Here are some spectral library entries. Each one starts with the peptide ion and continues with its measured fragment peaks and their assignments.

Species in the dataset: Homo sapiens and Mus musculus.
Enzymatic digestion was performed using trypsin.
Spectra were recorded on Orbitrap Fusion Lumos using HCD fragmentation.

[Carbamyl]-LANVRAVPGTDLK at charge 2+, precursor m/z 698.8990
147.113; 17 = y1
157.097; 2 = b1
178.279; 3
217.137; 3
228.134; 2 = b2
237.123; 2
242.186; 4 = y2-H2O
260.197; 41 = y2
342.177; 2 = b3
353.146; 3
371.156; 13 = int(PGTD)
375.224; 5 = y3
456.245; 2
476.272; 2 = y4
484.241; 3 = int(PGTDL)
533.293; 2 = y5
585.280; 6
585.336; 2 = y11(2+)
597.347; 2 = b5
612.336; 6 = y6-H2O
620.854; 6 = y12(2+)
630.346; 38 = y6
651.358; 2 = b6-NH3
668.386; 5 = b6
676.887; 2
677.396; 32
680.890; 2
689.894; 12 = p-H2O(2+)
690.389; 16 = p-NH3(2+)
696.890; 2
705.895; 3
724.448; 4
739.458; 12 = a7
744.865; 2
745.116; 2
749.370; 2
749.619; 4
749.870; 3
750.427; 3 = b7-NH3
767.452; 55 = b7
792.741; 2
793.077; 2
800.452; 3 = y8
850.945; 1
910.390; 2
921.524; 4 = b9
923.420; 2
939.526; 2 = y9-NH3
956.552; 2 = y9
981.425; 2
981.514; 2
994.579; 2 = a10
1022.574; 6 = b10
1065.617; 2
1082.475; 3
1094.594; 8
1119.592; 2 = b11-H2O
1120.577; 4 = b11-NH3
1137.600; 100 = b11
1153.512; 3
1169.661; 2 = y11
1207.677; 3
1250.684; 21 = b12
1268.697; 3
Conf.: fairly confident

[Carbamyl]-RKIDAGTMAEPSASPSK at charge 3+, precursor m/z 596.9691
147.113; 4 = y1
178.053; 6
178.272; 4
178.282; 9
200.114; 3 = b1
201.087; 3 = int(AE)
203.085; 3 = int(MA)
210.025; 4
226.119; 9
229.155; 3
230.114; 3 = int(AGT)
230.158; 3
274.140; 3
312.130; 3
313.187; 4 = y3-H2O
331.198; 22 = y3
332.129; 3 = int(MAE)
336.706; 4
337.180; 32 = y7(2+)
343.161; 3 = int(PSAS)
371.193; 24
384.211; 13 = b7-H2O(2+)
411.732; 5
412.228; 3
418.229; 10 = y4
419.730; 5
420.738; 14
426.282; 6
444.741; 3
449.732; 11 = b8-H2O(2+)
454.265; 4
455.269; 12
458.737; 4 = b8(2+)
480.258; 4
485.251; 6 = b9-H2O(2+)
489.267; 5 = y5
494.256; 5 = b9(2+)
511.772; 3
512.787; 6
549.773; 4 = b10-H2O(2+)
556.320; 7 = b4
558.777; 6 = b10(2+)
576.298; 13 = y6
627.356; 4 = b5
655.340; 6 = y7-H2O
672.403; 7
673.351; 100 = y7
684.378; 5 = b6
764.415; 5
767.416; 4 = b7-H2O
768.407; 3
784.383; 8 = y8-H2O
785.423; 6 = b7
794.464; 4
802.393; 20 = y8
822.457; 22
856.459; 3
873.430; 28 = y9
916.465; 6 = b8
963.520; 4
987.503; 6 = b9
1004.471; 9 = y10
1099.520; 5 = b10-NH3
1116.543; 10 = b10
Conf.: fairly confident